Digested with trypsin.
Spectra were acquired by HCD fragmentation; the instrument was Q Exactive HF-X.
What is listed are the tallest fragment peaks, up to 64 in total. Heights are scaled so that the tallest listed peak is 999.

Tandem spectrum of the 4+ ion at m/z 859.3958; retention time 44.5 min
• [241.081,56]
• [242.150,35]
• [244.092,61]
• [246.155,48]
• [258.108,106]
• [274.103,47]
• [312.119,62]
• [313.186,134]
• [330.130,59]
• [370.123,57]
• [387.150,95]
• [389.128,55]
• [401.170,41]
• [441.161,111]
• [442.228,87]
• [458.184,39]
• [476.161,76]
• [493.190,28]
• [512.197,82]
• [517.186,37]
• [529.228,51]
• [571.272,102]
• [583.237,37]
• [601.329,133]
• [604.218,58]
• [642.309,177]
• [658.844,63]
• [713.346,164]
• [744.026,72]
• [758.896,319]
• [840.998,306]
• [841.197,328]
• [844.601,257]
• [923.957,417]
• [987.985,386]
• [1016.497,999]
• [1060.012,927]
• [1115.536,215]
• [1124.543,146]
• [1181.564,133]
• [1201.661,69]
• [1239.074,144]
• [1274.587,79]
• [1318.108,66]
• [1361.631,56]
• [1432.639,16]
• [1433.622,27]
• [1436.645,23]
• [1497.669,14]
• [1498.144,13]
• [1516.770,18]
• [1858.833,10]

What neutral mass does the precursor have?
Taking the proton mass 1.00728 off the m/z and then multiplying by 4 gives 3433.554 Da.

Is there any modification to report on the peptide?
No, there is none to report.

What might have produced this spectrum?
ALQEEAASSADDQSGGANTDSLDESMAPNKIRR
Confidence: 0.99
Next best: none close

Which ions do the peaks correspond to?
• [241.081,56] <unknown>
• [242.150,35] <internal-LQ>
• [244.092,61] <internal-DQ>
• [246.155,48] <unknown>
• [258.108,106] <internal-QE>
• [274.103,47] <internal-SAD>
• [312.119,62] <internal-EEA-H2O>
• [313.186,134] <b3>
• [330.130,59] <internal-EEA>
• [370.123,57] <unknown>
• [387.150,95] <internal-QEE>
• [389.128,55] <internal-SADD>
• [401.170,41] <unknown>
• [441.161,111] <unknown>
• [442.228,87] <b4>
• [458.184,39] <internal-QEEA>
• [476.161,76] <unknown>
• [493.190,28] <unknown>
• [512.197,82] <unknown>
• [517.186,37] <unknown>
• [529.228,51] <unknown>
• [571.272,102] <b5>
• [583.237,37] <unknown>
• [601.329,133] <y10++>
• [604.218,58] <unknown>
• [642.309,177] <b6>
• [658.844,63] <y11++>
• [713.346,164] <b7>
• [744.026,72] <unknown>
• [758.896,319] <y13++>
• [840.998,306] <unknown>
• [841.197,328] <unknown>
• [844.601,257] <unknown>
• [923.957,417] <y16++>
• [987.985,386] <y18++>
• [1016.497,999] <y19++>
• [1060.012,927] <y20++>
• [1115.536,215] <y21-NH3++>
• [1124.543,146] <unknown>
• [1181.564,133] <y22++>
• [1201.661,69] <y10>
• [1239.074,144] <y23++>
• [1274.587,79] <y24++>
• [1318.108,66] <y25++>
• [1361.631,56] <y26++>
• [1432.639,16] <y28++>
• [1433.622,27] <unknown>
• [1436.645,23] <unknown>
• [1497.669,14] <unknown>
• [1498.144,13] <unknown>
• [1516.770,18] <y13>
• [1858.833,10] <unknown>

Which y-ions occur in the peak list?
y10, y11, y13, y16, y18, y19, y20, y22, y23, y24, y25, y26 and y28.